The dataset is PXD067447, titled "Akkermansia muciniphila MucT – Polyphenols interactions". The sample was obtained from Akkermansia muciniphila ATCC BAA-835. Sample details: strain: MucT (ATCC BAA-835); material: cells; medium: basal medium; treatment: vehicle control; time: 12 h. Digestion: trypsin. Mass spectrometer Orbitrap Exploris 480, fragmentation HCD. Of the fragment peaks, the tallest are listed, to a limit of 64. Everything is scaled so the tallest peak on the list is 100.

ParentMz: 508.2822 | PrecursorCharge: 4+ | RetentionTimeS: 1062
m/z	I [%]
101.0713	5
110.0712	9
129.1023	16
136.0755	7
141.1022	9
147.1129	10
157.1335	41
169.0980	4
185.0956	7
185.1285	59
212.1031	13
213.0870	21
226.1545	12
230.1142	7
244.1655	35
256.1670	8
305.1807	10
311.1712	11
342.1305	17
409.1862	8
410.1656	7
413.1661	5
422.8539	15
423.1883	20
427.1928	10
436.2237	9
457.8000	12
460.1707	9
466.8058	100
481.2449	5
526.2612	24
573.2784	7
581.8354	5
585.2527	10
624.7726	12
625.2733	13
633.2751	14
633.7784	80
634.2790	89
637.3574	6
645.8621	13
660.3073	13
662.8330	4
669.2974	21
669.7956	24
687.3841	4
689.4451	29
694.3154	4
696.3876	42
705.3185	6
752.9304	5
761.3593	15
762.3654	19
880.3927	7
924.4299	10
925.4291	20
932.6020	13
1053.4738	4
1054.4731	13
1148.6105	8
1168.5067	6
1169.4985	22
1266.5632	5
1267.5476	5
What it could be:
* QSPNVLTQDDPRPLPKPK (confidence 90%)
Mods: none
Elemental formula: C89H148N26O28
Calculated mass: 2029.0956 Da
Mass error: +2.0 ppm
Share of listed intensity explained: 34%
Bond coverage: 8 of 17
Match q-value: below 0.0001
Organism: Akkermansia muciniphila
Residues the ladder does not order: Q1-N4, P11-K16
Annotated peaks: a1 (101.07); y1-H2O (129.10); y1 (147.11); y2-H2O (226.15); y2 (244.17); internal-PNV (311.17); b4-H2O (409.19); b4-NH3 (410.17); b4 (427.19); internal-TQDD (460.17); y8^2+ (466.81); b5 (526.26); y10^2+ (581.84); y11-NH3^2+ (637.36); y11^2+ (645.86); y12-H2O^2+ (687.38); internal-PRPLPK (689.45); y12^2+ (696.39); y13^2+ (752.93); y8 (932.60)
Further peaks fit a co-eluting peptide: IAAPDEYTSHMGTK (3+), giving b2 (185.13); b3 (256.17); y3 (305.18); y4 (436.22); y5 (573.28); y7 (761.36); y8 (924.43); y9 (1053.47)